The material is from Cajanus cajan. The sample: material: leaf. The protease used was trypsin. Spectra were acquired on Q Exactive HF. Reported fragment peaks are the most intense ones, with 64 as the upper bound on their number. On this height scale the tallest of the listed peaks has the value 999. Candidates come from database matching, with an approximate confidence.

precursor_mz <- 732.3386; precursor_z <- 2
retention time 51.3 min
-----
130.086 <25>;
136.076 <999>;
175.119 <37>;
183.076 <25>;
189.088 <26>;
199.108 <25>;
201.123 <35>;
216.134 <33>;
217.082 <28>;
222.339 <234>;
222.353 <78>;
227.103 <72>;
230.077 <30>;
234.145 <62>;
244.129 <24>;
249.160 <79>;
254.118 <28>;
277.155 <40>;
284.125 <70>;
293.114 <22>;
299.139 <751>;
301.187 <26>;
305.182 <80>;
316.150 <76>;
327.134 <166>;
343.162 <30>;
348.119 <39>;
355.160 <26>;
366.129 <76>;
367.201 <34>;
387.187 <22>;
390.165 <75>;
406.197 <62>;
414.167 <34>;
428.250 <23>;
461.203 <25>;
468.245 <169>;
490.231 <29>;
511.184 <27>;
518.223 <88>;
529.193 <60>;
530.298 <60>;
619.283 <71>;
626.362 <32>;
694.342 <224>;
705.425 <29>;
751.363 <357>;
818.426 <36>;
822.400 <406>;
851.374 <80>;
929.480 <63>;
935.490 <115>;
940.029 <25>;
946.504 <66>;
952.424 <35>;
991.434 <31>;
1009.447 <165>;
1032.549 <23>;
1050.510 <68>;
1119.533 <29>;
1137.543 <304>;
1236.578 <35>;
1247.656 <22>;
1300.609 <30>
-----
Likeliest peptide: YYSDIAGPEYASK
Posterior probability: 0.99
Modified residues: none | Elemental formula: C67H94N14O23 | Precursor mass error: +0.7 ppm | Intensity explained: 72% | Organism: Cajanus cajan | Neutral mass: 1462.663 Da | Stretches of unproven order: P8-E9, S12-K13
Interpreted peaks: 234.145: y2, 305.182: y3, 468.245: y4, 694.342: y6, 751.363: y7, 822.400: y8, 935.490: y9, 1050.510: y10, 1137.543: y11, 1300.609: y12, 327.134: b2, 414.167: b3, 529.193: b4, 130.086: y1-NH3, 216.134: y2-H2O, 1119.533: y11-H2O, 511.184: b4-H2O, 299.139: a2, 199.108: PE-CO internal, 227.103: PE internal, 284.125: GPE internal, 293.114: EY internal, 316.150: SDI internal, 348.119: YSD-H2O internal, 355.160: AGPE internal, 366.129: YSD internal, 387.187: SDIA internal, 390.165: PEY internal, 461.203: PEYA internal, 136.076: imm(Y)